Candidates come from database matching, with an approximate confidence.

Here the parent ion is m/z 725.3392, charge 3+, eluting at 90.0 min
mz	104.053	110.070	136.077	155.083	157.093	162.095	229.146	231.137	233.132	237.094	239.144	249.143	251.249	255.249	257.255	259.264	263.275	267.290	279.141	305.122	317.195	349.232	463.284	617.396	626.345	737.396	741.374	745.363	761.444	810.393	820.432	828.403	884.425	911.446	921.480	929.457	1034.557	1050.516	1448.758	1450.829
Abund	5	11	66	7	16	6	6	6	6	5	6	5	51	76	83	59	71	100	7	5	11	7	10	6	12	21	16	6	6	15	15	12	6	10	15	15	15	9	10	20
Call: [TMTpro]-SAYDSTMETM[Oxidation]SYAQIR
Confidence in the match: high, 85%
Formula: C85[13C]7H145N21[15N]2O33S2
Precursor error: -1.6 ppm
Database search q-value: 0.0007
Observed mass: 2172.996 Da
Stretches of unproven order: S1-A2, M7-T9, S11-R16
Peaks accounted for: 104.053 = imm M, 136.077 = imm Y, 463.284 = b2, 626.345 = b3, 737.396 = y6, 741.374 = b4, 810.393 = b5-H2O, 820.432 = y7-CH4SO, 828.403 = b5, 884.425 = y7, 911.446 = b6-H2O, 921.480 = y8-CH4SO, 929.457 = b6, 1050.516 = y9-CH4SO

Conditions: The sample was prepared from Cricetulus griseus. Conditions of this sample: run type: fraction series; strain: CHO-K1 GS; material: cells; extract: tryptic peptides, high pH reversed-phase fraction; fraction: fraction 2. The proteins underwent trypsin digestion. Instrument: timsTOF Pro.